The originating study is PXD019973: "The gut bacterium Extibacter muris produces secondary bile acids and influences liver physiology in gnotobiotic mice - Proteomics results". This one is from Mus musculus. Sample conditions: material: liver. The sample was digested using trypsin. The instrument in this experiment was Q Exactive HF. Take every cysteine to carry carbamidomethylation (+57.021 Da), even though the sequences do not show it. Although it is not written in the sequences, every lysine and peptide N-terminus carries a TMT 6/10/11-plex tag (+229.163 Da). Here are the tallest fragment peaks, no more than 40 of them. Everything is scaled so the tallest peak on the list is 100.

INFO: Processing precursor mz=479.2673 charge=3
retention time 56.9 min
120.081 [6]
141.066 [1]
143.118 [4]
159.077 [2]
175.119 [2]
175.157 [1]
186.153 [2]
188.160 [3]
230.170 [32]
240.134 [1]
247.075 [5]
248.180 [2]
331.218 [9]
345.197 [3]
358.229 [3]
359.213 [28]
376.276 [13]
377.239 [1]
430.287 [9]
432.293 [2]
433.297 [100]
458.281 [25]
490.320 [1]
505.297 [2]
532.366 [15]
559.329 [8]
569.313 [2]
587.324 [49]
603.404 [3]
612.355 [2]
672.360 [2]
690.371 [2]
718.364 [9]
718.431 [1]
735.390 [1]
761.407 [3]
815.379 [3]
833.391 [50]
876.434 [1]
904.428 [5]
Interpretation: EVEMDAVGK, 99%
PTMs: only the fixed ones | Bond coverage: 8 of 8 | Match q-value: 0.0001 | Protein: Carbamoyl-phosphate synthase [ammonia], mitochondrial (Cps1, Q8C196) | Position in protein: 1175-1183 | Observed mass: 1434.780 Da
Interpreted peaks: 376.276 [y1]; 433.297 [y2]; 532.366 [y3]; 603.404 [y4]; 718.431 [y5]; 359.213 [b1]; 458.281 [b2]; 587.324 [b3]; 718.364 [b4]; 833.391 [b5]; 904.428 [b6]; 569.313 [b3-18]; 815.379 [b5-18]; 331.218 [a1]; 430.287 [a2]; 559.329 [a3]; 690.371 [a4]; 876.434 [a6]; 247.075 [internal MD]; 230.170 [cleaved tag]